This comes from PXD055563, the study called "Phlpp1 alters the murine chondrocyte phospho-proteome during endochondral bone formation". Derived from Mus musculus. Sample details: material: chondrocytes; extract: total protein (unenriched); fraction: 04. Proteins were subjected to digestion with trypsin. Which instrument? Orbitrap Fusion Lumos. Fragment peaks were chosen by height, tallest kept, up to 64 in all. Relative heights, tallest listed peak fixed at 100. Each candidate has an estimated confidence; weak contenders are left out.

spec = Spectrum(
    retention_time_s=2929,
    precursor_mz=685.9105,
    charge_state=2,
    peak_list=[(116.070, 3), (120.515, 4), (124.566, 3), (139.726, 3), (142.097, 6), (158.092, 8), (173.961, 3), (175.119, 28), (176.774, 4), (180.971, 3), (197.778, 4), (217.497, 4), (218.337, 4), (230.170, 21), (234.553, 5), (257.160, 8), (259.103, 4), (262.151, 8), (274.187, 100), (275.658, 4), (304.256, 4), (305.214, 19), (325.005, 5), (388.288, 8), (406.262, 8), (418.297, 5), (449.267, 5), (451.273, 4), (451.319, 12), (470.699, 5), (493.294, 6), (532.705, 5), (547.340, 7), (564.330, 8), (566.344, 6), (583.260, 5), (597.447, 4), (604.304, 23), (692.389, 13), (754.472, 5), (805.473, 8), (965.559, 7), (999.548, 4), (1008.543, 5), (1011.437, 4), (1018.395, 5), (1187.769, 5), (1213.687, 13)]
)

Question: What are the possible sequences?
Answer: [TMTpro]-TSAQLDK[TMTpro] [0.98]

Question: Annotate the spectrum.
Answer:
451.32  y1
566.34  y2
965.56  y6
406.26  b1
493.29  b2
564.33  b3
692.39  b4
805.47  b5
305.21  cleaved tag

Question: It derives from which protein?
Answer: TBC1 domain family member 10A (Tbc1d10a, P58802), residues 438 to 444.

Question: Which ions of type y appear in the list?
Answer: y1, y2 and y6.

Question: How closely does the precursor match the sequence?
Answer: Expected m/z 685.9104; deviation +0.2 ppm.